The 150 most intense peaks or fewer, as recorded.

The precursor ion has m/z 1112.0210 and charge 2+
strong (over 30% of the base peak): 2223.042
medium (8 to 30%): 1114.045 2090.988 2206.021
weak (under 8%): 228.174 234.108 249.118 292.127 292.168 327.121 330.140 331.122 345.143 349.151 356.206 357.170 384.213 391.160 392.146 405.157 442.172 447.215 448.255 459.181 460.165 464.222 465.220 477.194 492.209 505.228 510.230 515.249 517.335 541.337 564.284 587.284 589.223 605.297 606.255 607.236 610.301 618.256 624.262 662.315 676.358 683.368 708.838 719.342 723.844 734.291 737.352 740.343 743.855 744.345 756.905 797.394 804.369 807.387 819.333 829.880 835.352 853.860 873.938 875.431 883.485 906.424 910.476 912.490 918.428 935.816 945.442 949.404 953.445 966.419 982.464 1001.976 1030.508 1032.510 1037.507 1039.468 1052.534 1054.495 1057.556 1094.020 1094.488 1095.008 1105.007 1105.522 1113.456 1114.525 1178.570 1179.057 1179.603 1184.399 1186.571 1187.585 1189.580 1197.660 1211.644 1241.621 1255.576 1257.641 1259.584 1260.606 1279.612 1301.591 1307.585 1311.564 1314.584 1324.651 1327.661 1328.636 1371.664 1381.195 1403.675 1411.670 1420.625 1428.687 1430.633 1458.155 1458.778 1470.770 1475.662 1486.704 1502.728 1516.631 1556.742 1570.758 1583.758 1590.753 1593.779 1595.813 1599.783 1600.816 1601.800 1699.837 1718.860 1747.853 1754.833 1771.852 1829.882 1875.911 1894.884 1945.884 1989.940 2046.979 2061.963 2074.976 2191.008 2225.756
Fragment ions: 2223.042 is parent, 2090.988 is b18, 1989.940 is b17, 1599.783 is b14, 1875.911 is b16, 624.262 is y5, 477.194 is y4, 737.352 is y6, 607.236 is y5-NH3, 910.476 is b8, 743.855 is b13^2, 460.165 is y4-NH3, 797.394 is b7, 1486.704 is b13, 1057.556 is b9, 448.255 is b4, 606.255 is y5-H2O, 873.938 is b15^2, 331.122 is y3-NH3, 1257.641 is b11, 966.419 is y8, 345.143 is int(ENT), 949.404 is y8-NH3, 391.160 is int(FEN), 459.181 is y4-H2O, 492.209 is int(FENT), 1001.976 is y17^2, 835.352 is y7-NH3, 330.140 is y3-H2O, 1030.508 is y18^2, 1371.664 is b12, 719.342 is y6-H2O, 505.228 is int(DIFE), 610.301 is int(PHDIF), 292.168 is a3, 234.108 is y2
Putative peptide: YGVKPHDIFEANDLFENTN 99%
PTMs: none; Chemical formula: C100H143N25O33; Calculated monoisotopic mass: 2222.0280 Da; Bond coverage: 14 of 18; Source protein: Calponin-1 (CNN1, P51911); Taxon: Homo sapiens; Cleavage: one end was not made by the enzyme; Residues the ladder does not order: V3-K4, P5-D7, E10-A11

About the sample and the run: The sample analysed here came from Homo sapiens. The peptides result from digestion with trypsin. Run on timsTOF Pro. The software merged each recognised isotope cluster into one peak at charge 1.